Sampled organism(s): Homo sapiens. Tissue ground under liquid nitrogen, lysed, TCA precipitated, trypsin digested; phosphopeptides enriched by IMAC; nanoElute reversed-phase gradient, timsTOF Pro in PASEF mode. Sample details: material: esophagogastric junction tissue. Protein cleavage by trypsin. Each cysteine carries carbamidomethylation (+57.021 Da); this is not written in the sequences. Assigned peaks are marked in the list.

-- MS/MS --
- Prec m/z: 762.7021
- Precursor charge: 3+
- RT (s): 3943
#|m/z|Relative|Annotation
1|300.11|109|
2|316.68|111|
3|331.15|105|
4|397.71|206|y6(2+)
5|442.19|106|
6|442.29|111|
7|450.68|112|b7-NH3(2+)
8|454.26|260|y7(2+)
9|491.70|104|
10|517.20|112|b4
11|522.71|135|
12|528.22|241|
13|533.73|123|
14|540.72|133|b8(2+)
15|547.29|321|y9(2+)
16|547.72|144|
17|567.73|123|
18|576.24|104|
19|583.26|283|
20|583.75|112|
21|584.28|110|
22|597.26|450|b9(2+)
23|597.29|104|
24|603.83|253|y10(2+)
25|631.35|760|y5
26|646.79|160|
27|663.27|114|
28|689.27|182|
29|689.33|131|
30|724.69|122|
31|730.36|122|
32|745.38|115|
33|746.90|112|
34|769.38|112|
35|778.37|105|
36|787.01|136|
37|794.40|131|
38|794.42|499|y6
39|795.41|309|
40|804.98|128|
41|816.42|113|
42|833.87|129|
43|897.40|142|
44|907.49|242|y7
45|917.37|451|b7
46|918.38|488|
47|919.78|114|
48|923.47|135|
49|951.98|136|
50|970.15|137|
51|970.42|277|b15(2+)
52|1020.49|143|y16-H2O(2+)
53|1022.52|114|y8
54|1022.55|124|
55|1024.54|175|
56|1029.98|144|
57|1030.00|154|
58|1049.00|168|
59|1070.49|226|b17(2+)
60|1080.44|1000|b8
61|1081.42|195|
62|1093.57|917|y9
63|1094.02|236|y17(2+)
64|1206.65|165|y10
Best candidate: VEQCRDEYLADLYHFVTK - 99%
Modifications: only the fixed ones; Formula: C102H152N26O32S; Calculated monoisotopic mass: 2285.0787 Da; Error: +2.5 ppm; Matched intensity: 52%; Bond coverage: 11 of 17; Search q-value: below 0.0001; Measured neutral mass: 2285.084 Da; Order not fixed by the main ion series: E2-C4, R5-E7, H14-F15, V16-T17